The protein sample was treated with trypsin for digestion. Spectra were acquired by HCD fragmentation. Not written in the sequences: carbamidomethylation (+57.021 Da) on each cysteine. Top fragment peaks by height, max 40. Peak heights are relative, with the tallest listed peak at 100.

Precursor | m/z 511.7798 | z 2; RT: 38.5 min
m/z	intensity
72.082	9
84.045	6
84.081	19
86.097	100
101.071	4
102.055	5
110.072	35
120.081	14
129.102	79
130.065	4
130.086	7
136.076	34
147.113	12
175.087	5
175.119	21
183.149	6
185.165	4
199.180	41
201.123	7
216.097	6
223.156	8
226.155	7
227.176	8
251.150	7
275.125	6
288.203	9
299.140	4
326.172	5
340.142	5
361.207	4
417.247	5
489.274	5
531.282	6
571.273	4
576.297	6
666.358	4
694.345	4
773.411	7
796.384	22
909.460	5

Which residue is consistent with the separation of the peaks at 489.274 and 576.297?
The separation is 87.023, consistent with serine (S) at residue mass 87.032.

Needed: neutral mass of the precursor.
From (m/z − 1.00728) × 2 we get 1021.545 Da.

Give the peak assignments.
[(147.11, "y1"), (361.21, "y3"), (489.27, "y4"), (576.30, "y5"), (796.38, "y7"), (909.46, "y8"), (227.18, "b2"), (129.10, "y1-H2O"), (130.09, "y1-NH3"), (199.18, "a2"), (216.10, "int SQ"), (72.08, "immonium V"), (84.05, "immonium Q-NH3"), (84.08, "immonium K-NH3"), (86.10, "immonium L/I"), (101.07, "immonium Q"), (136.08, "immonium Y")]

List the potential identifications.
IIGYSQVDK
Confidence: 0.99